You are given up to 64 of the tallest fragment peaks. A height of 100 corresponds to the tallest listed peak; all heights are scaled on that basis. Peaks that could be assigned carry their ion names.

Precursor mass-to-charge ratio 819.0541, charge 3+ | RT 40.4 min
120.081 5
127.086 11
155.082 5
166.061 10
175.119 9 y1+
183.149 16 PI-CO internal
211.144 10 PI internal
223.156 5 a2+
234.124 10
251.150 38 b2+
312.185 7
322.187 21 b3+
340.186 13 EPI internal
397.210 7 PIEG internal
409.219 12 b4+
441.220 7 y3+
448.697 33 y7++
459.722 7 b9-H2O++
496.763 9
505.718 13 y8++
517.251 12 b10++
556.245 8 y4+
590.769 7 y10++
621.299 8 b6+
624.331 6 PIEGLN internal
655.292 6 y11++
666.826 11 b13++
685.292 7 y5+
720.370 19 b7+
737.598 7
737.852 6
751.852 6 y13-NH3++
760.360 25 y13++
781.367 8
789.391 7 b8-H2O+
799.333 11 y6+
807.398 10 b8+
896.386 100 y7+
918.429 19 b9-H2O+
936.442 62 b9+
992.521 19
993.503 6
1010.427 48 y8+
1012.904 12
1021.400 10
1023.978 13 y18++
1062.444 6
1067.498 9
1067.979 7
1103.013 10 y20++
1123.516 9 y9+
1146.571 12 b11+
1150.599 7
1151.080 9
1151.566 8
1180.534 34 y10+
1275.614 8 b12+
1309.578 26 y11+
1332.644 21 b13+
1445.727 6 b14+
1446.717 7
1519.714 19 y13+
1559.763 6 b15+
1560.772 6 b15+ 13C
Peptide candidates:
1. LHASPDVSEPIEGLNPNEDEHR (confidence 0.99)
PTMs: none
Chemical formula: C103H159N31O39
Cleavages seen: 18 of 21
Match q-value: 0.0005
Observed mass: 2454.140 Da
Order taken from the database: L1-H2, P5-D6, E20-H21

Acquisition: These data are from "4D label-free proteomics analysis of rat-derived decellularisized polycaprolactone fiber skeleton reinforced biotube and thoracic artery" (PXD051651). Organism: Rattus norvegicus. The sample: material: decellularized polycaprolactone fiber reinforced biotube. Digestion: trypsin. MS/MS on Orbitrap Fusion, fragmentation by HCD.